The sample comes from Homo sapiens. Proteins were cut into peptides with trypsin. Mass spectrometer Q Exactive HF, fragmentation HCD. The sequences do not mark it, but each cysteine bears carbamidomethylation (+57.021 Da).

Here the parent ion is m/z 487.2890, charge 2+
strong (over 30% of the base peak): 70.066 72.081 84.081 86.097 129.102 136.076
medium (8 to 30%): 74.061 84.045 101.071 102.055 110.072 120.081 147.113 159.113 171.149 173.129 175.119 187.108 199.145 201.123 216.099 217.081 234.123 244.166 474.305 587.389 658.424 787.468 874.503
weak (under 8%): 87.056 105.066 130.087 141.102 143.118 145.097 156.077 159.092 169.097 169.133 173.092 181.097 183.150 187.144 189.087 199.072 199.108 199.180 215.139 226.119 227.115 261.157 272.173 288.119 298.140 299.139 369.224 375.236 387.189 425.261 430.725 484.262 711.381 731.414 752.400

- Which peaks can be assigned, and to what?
  175.12 = y1 | 375.24 = y3 | 474.31 = y4 | 587.39 = y5 | 658.42 = y6 | 787.47 = y7 | 874.50 = y8 | 187.11 = b2 | 387.19 = b4 | 169.10 = b2-H2O | 298.14 = b3-H2O | 159.11 = a2 | 288.12 = internal SEA | 72.08 = imm. V | 84.05 = imm. E-H2O | 86.10 = imm. L/I | 102.06 = imm. E

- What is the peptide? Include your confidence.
  VSEAIVSIR 0.99